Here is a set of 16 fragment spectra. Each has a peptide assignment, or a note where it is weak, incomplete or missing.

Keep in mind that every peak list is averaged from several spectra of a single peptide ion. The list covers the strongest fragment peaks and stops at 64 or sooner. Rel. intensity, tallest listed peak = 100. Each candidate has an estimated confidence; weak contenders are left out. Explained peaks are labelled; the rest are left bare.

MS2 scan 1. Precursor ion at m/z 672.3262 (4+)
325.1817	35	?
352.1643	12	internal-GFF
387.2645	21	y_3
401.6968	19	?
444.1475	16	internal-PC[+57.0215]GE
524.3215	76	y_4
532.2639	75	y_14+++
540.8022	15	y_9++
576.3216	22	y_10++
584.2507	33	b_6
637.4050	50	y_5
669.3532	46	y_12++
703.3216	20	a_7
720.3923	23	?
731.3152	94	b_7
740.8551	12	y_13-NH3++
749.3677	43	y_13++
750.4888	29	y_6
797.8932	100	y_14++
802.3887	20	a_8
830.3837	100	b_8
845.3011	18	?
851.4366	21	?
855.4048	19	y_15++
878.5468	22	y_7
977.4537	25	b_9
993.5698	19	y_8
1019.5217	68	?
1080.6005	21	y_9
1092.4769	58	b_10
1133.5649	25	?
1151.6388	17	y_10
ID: GQGHGFFVFDPC[+57.0215]GEASDQLIHVIR
Assignment confidence: very high
Monoisotopic mass: 2685.2758 Da

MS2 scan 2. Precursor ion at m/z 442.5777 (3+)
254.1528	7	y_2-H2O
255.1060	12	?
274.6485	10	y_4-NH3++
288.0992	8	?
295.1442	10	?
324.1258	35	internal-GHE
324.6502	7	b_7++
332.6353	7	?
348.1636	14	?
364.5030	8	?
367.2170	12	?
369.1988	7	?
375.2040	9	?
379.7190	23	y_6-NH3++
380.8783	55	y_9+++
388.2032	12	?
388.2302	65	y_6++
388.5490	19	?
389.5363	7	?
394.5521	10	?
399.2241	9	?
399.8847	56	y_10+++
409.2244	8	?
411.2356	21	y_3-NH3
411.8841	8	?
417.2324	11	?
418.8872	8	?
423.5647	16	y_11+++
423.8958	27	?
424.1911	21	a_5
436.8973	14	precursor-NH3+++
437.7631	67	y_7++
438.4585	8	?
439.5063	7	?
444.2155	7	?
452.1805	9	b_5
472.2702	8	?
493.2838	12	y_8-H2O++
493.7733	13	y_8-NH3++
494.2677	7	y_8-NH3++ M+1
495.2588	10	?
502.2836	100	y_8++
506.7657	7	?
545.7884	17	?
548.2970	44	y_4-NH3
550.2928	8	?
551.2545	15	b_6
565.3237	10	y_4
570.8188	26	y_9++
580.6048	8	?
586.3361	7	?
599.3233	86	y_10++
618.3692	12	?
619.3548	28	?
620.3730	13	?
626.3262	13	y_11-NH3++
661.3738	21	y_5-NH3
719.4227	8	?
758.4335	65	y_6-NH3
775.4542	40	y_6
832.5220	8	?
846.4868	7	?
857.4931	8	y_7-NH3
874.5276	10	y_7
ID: GAGHEVPLHRPR
Assignment confidence: very high
Monoisotopic mass: 1324.7113 Da

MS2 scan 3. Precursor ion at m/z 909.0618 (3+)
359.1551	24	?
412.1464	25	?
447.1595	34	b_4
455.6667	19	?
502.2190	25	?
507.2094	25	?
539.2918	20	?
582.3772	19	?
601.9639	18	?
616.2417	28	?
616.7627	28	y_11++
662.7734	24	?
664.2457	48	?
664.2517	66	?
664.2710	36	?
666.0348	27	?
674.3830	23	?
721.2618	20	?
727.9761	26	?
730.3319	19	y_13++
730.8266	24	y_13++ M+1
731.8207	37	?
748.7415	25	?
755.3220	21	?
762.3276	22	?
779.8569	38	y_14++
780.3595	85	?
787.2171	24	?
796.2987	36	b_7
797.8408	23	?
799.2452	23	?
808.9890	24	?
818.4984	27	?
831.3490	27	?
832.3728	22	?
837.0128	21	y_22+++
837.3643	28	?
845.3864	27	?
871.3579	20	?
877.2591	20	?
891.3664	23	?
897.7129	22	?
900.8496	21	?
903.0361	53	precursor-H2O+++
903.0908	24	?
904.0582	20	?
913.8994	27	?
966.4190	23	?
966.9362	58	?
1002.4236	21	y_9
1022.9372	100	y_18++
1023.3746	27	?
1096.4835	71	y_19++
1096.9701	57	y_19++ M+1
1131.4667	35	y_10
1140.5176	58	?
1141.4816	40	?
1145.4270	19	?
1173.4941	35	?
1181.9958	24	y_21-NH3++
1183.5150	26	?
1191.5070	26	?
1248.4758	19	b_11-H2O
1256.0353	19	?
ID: ESETSFDNQEVNITESSEVNDSHK
Assignment confidence: high
Monoisotopic mass: 2724.1635 Da

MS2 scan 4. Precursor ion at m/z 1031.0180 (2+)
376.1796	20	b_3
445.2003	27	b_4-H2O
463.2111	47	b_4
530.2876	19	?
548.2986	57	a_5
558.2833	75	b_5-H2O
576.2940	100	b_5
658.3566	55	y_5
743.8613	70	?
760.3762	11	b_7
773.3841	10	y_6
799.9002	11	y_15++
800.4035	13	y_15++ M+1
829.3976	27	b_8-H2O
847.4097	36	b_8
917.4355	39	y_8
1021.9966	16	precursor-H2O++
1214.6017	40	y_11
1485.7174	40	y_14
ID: FLDSLPSSPSIGSDPWLSR
Assignment confidence: high
Monoisotopic mass: 2060.0215 Da

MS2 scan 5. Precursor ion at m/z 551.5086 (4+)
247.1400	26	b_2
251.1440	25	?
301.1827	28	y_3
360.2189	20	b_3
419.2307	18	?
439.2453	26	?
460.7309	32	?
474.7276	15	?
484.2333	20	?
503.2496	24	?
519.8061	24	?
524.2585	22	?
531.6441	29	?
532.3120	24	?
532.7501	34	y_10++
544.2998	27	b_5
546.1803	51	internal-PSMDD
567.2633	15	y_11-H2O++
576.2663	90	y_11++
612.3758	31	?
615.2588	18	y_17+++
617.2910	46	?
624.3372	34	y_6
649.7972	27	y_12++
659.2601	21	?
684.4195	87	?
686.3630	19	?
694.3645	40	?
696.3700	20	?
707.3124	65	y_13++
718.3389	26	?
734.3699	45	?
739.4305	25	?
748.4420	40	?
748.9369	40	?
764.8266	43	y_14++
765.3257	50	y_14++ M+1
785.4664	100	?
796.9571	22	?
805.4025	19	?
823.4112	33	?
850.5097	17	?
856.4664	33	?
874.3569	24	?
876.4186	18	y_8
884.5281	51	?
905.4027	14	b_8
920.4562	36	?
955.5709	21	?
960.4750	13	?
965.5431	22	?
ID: FVLPSMDDFSSTDHSVHGPK
Assignment confidence: very high
Monoisotopic mass: 2202.0052 Da

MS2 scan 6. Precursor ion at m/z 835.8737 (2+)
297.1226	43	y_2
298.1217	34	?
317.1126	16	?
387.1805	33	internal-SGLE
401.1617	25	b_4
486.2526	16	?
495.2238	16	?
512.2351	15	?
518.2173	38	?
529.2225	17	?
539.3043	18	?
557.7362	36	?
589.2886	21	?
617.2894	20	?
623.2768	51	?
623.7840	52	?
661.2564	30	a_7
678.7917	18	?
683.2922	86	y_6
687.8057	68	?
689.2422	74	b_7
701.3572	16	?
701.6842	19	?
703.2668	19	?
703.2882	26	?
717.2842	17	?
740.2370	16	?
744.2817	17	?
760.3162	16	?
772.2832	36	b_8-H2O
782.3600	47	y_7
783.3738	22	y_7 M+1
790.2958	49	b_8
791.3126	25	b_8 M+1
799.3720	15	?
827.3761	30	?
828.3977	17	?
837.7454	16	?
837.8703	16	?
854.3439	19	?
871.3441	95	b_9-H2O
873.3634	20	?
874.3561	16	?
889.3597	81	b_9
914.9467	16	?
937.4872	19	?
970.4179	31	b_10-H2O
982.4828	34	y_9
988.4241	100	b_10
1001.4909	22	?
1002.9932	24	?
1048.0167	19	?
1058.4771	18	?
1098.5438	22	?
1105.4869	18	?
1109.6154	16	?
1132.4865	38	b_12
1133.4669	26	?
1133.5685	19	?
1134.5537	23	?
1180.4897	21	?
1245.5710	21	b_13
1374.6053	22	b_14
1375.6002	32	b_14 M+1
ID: EAAEC[+57.0215]GATVVSGLEMF
Assignment confidence: very high
Monoisotopic mass: 1669.7328 Da

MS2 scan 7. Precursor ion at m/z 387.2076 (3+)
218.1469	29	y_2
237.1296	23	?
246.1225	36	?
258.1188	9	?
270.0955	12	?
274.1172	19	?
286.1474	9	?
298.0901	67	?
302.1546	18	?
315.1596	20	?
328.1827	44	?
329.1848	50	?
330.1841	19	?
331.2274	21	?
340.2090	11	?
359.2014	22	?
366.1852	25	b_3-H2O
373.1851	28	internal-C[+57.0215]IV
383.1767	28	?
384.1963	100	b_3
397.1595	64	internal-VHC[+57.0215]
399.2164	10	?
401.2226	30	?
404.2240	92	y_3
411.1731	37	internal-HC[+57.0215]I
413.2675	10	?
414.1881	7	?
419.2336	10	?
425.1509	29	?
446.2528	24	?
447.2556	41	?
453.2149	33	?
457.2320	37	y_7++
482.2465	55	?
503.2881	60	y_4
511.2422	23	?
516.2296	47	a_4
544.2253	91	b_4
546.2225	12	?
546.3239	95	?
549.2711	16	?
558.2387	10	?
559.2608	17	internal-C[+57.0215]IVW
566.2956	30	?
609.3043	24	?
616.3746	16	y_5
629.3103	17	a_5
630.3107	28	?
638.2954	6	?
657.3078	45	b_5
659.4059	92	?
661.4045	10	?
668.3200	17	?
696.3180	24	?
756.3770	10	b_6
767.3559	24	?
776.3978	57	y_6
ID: FVHC[+57.0215]IVWAK
Assignment confidence: very high
Monoisotopic mass: 1158.6008 Da

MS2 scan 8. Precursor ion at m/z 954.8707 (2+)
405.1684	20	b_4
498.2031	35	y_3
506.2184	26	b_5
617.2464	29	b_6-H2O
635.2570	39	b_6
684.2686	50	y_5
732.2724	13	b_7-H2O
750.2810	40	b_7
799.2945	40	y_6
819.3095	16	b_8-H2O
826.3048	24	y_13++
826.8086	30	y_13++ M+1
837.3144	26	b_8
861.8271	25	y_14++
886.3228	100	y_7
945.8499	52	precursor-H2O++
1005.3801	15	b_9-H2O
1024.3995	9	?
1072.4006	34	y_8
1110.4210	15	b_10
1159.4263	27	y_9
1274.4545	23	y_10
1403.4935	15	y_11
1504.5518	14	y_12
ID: GEAFTEDSWSDGEYC[+57.0215]R
Assignment confidence: very high
Monoisotopic mass: 1907.7268 Da

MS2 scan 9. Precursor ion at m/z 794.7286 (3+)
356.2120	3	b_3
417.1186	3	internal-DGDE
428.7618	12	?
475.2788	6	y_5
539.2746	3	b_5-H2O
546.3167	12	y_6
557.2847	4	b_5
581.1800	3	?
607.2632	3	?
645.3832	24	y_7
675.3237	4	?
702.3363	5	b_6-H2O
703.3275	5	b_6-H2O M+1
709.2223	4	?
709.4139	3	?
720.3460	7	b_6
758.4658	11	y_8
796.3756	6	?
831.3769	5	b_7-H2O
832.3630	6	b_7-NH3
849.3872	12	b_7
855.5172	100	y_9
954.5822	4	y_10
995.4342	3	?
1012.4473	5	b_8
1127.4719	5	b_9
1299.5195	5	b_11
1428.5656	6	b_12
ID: ELLSNYEYDGDEVPIVAGSALK
Assignment confidence: very high
Monoisotopic mass: 2381.1638 Da

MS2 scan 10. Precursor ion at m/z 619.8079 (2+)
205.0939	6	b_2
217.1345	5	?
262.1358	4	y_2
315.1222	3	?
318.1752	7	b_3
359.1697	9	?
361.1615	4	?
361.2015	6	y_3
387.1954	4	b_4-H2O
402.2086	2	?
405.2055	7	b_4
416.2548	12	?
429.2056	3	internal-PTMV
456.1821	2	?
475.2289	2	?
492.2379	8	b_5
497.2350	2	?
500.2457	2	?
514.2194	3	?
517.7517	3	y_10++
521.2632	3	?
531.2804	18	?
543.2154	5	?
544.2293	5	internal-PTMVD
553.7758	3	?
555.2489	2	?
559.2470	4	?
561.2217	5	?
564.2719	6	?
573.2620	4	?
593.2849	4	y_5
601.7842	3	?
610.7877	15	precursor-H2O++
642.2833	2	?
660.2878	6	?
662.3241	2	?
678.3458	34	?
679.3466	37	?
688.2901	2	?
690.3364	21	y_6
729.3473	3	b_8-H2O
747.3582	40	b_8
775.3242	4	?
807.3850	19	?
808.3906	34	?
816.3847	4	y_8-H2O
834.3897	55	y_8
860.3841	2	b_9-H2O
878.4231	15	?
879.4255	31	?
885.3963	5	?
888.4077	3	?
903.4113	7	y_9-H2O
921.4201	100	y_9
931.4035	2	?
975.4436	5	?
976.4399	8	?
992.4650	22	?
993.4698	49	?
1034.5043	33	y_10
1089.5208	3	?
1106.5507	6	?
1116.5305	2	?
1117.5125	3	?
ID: GFLSSGPTMVDK
Assignment confidence: very high
Monoisotopic mass: 1237.6013 Da

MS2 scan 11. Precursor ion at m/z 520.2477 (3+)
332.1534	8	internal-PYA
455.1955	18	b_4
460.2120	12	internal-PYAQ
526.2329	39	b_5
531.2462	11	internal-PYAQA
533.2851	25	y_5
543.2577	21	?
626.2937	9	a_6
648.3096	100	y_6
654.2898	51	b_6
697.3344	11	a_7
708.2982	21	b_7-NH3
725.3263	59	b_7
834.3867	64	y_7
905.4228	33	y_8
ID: GHPYAQAWDDALSK
Assignment confidence: high
Monoisotopic mass: 1557.7212 Da

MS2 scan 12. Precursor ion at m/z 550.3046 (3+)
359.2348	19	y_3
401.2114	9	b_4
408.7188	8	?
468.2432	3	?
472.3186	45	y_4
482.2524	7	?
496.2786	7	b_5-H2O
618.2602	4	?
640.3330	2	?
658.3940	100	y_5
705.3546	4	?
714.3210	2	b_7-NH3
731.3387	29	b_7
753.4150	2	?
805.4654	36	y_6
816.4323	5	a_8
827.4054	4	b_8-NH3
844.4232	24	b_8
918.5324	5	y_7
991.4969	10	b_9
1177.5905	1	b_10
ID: GKQSIGC[+57.0215]LFWLLAR
Assignment confidence: high
Monoisotopic mass: 1647.8919 Da

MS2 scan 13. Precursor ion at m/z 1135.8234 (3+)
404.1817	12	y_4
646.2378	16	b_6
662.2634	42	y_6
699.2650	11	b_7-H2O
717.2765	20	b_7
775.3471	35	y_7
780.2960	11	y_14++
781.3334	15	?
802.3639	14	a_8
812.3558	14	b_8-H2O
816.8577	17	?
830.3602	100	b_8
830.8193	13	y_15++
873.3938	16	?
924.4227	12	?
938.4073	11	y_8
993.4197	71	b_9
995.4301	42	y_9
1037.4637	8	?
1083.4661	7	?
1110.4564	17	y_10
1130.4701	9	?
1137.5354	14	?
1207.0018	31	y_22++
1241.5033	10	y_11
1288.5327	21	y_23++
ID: EGAC[+57.0215]DLAIYPDENIAITSC[+57.0215]AMDGYLEEGGDR
Assignment confidence: high
Monoisotopic mass: 3404.4483 Da

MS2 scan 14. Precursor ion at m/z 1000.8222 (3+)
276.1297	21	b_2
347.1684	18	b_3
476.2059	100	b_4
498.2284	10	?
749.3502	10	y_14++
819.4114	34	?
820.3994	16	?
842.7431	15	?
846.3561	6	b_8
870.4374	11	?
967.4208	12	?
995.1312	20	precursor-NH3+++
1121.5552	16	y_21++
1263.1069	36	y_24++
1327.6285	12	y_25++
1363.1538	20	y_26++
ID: FQAEPADSTITTQIAPC[+57.0215]AGHSLISWGNK
Assignment confidence: low

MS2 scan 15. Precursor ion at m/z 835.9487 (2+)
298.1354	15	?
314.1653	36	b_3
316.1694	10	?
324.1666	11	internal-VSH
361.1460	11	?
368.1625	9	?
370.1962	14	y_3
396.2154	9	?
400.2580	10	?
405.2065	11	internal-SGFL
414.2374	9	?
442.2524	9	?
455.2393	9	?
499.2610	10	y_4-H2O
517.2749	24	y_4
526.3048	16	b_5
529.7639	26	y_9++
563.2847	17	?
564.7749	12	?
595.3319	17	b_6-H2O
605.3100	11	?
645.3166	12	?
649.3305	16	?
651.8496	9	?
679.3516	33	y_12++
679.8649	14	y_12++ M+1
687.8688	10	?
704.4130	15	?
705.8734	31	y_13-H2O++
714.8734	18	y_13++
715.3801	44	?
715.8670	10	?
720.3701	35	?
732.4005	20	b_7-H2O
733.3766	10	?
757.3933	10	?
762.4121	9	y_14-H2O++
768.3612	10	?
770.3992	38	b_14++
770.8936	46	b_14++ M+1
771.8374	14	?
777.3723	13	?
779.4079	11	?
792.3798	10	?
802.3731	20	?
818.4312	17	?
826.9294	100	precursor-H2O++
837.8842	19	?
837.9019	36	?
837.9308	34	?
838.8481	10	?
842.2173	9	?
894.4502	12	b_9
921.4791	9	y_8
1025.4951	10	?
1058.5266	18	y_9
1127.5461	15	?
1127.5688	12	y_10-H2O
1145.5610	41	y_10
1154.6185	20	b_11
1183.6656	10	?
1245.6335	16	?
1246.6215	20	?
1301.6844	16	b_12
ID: EIAIVSHSGFLFHTL
Assignment confidence: very high
Monoisotopic mass: 1669.8828 Da

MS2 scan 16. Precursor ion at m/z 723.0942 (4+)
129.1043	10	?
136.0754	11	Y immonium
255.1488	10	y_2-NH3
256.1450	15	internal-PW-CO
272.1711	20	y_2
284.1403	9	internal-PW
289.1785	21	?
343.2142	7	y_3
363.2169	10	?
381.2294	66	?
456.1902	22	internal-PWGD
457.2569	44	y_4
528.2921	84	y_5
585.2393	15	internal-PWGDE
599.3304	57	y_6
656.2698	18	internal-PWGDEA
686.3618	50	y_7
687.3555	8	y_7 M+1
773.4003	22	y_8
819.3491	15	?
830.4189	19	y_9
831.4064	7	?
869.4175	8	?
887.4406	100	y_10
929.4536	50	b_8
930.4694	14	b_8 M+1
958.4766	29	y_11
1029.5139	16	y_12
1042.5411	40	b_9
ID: GDNQSWKILPWGDEAYAAGGSSAANAPR
Assignment confidence: high
Monoisotopic mass: 2888.3478 Da

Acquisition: The sample was prepared from Zea mays. Fragmentation type: CID.